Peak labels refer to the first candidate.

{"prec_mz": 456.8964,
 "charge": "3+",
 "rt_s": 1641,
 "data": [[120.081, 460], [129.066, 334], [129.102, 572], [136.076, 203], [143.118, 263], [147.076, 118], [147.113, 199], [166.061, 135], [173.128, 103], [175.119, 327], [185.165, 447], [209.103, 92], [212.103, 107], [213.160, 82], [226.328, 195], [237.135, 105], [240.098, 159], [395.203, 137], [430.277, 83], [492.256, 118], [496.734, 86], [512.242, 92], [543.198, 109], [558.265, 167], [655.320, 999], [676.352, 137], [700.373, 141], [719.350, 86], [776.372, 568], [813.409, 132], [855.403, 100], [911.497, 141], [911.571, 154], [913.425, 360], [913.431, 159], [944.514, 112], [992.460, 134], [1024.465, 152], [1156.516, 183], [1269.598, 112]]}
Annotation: y7 at 776.372, a2 at 185.165, y1 at 175.119, y10 at 1156.516, y8 at 913.431, y9-NH3 at 1024.465, y11 at 1269.598, y9-H2O++ at 512.242, y6 at 719.350, y4 at 430.277, b2 at 213.160
Candidates, best first:
* VIDQHGC[Carbamidomethyl]EAIAR - 0.99
Mods: carbamidomethylation on C7 | Calculated mass: 1367.6616 Da | Precursor mass error: +4.2 ppm | Cleavages seen: 7 of 11 | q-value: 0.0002 | Observed mass: 1367.667 Da | Residues whose order the peaks leave open: D3-Q4, C7-E8, A9-A11

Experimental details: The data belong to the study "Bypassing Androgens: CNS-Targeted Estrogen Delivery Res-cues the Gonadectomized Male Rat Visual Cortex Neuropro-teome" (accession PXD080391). Species sampled: Rattus norvegicus. The sample: strain: Brown Norway; material: visual cortex. For digestion, trypsin was used. Mass spectrometer: Orbitrap Exploris 480.